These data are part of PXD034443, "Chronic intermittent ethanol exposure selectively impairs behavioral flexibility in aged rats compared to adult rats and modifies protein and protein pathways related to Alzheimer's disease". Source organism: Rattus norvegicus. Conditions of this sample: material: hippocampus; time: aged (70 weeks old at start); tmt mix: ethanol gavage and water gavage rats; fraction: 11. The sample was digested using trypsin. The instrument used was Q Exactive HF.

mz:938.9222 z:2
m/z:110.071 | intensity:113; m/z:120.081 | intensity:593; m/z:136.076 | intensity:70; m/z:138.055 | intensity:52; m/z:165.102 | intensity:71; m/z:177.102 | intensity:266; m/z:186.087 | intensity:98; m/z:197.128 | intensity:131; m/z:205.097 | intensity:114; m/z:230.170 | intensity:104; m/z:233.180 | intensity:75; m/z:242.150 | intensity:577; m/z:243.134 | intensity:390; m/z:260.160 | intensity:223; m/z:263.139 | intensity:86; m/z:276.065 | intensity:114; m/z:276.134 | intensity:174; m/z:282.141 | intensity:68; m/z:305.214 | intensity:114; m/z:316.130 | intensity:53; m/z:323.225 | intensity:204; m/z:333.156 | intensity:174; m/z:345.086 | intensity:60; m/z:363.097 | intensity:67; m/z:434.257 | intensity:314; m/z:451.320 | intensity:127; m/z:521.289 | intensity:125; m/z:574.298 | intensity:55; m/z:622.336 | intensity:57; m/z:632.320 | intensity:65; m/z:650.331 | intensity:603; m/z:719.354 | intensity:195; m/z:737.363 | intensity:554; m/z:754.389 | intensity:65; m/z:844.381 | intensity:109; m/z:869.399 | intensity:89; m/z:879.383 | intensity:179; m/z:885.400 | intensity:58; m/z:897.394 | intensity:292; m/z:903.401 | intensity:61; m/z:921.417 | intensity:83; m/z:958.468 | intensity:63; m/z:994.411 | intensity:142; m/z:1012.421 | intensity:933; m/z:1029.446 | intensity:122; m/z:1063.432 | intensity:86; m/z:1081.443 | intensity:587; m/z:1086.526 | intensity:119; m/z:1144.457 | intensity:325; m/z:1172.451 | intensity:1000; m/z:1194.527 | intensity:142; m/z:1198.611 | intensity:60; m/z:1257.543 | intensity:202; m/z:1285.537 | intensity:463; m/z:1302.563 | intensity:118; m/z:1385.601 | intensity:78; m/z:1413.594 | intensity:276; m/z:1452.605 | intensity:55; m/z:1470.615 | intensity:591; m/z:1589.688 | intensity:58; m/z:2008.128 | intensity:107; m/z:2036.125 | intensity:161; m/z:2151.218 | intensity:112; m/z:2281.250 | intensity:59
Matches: {"[TMTpro]-ESESC[Carbamidomethyl]DC[Carbamidomethyl]LQGFQL": "80%", "[TMTpro]-ESESC[Carbamidomethyl]DC[Carbamidomethyl]LQGFQI": "15%"}
Precursor neutral mass: 1875.830 Da
Peak assignments (top candidate):
260.16,y2
434.26,b1
521.29,b2
650.33,b3
737.36,b4
897.39,b5
1012.42,b6
1172.45,b7
1285.54,b8
1413.59,b9
1470.62,b10
242.15,y2-18
243.13,y2-17
632.32,b3-18
719.35,b4-18
879.38,b5-18
994.41,b6-18
1452.61,b10-18
622.34,a3
869.40,a5
1144.46,a7
1257.54,a8
1385.60,a9
177.10,int GF-28
186.09,int QG
205.10,int GF
276.07,int C[Carbamidomethyl]D
276.13,int FQ
333.16,int QGF
345.09,int SC[Carbamidomethyl]D-18
363.10,int SC[Carbamidomethyl]D
120.08,immonium F
305.21,intact tag